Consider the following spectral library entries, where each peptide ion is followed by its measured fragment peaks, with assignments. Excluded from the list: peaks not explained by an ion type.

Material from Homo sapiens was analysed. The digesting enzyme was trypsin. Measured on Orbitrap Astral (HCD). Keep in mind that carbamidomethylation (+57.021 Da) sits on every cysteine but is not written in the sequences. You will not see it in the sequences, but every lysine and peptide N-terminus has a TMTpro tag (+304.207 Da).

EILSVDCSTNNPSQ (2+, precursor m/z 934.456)
(147.076,100) [y1]
(234.109,14) [y2]
(314.135,14) [y3-NH3]
(331.162,42) [y3]
(406.260,28) [a1]
(428.176,13) [y4-NH3]
(434.256,59) [b1]
(547.340,74) [b2]
(660.424,55) [b3]
(747.456,35) [b4]
(846.529,42) [b5]
(961.558,63) [b6]
Match confidence: confident

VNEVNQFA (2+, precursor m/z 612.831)
(120.080,45) [Imm-F]
(214.118,6) [int(VN)]
(215.113,2) [int(NQ-CO)]
(226.082,12) [int(NE-H2O)]
(237.123,12) [y2]
(243.108,15) [int(NQ)]
(244.092,4) [int(NE)]
(305.215,6) [intact tag]
(343.161,3) [int(NEV)]
(347.170,5) [y3-H2O]
(376.288,5) [a1]
(390.175,2) [int(NQF)]
(404.284,21) [b1]
(518.326,27) [b2]
(619.373,15) [a3]
(647.369,100) [b3]
(718.438,7) [a4]
(729.410,2) [b4-NH3]
(746.434,37) [b4]
(832.480,2) [a5]
(860.481,14) [b5]
(988.534,7) [b6]
Match confidence: confident

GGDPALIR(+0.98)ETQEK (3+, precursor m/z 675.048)
(169.097,3) [int(PA)]
(185.092,4) [int(DP-CO)]
(213.087,4) [int(DP)]
(230.113,6) [int(TQ)]
(270.109,8) [int(GDP)]
(271.175,4) [int(IR(+0.98))]
(287.134,2) [int(R(+0.98)E)]
(305.214,8) [intact tag]
(345.709,5) [y3-H2O^2+]
(359.155,3) [int(ETQ)]
(362.238,3) [b1]
(419.258,2) [b2]
(451.320,50) [y1]
(534.284,74) [b3]
(548.304,3) [y6^2+]
(562.353,5) [y2-H2O]
(580.362,45) [y2]
(607.834,4) [b9^2+]
(631.340,3) [b4]
(690.410,5) [y3-H2O]
(691.394,13) [y3-NH3]
(702.374,100) [b5]
(708.420,14) [y3]
(787.467,13) [a6]
(809.470,19) [y4]
(815.457,76) [b6]
(928.543,14) [b7]
(938.514,15) [y5]
(1078.572,3) [y6-NH3]
Match confidence: fairly confident

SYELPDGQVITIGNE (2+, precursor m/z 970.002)
(270.109,8) [int(PDG)]
(319.128,5) [y3]
(392.245,9) [b1]
(398.166,23) [int(PDGQ)]
(684.356,16) [b3]
(797.436,100) [b4]
(1009.514,9) [b6]
(1066.533,7) [b7]
(1142.559,6) [y11]
(1194.592,17) [b8]
Match confidence: confident

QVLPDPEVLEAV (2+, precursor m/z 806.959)
(118.086,4) [y1]
(189.124,5) [y2]
(326.171,16) [int(LPD)]
(433.272,22) [b1]
(439.181,25) [int(PDPE)]
(439.254,4) [int(PEVL)]
(504.350,5) [a2]
(532.340,40) [b2]
(538.252,6) [int(PDPEV)]
(617.431,7) [a3]
(645.423,100) [b3]
(857.506,47) [b5]
(1083.601,20) [b7]
(1182.663,7) [b8]
Match confidence: confident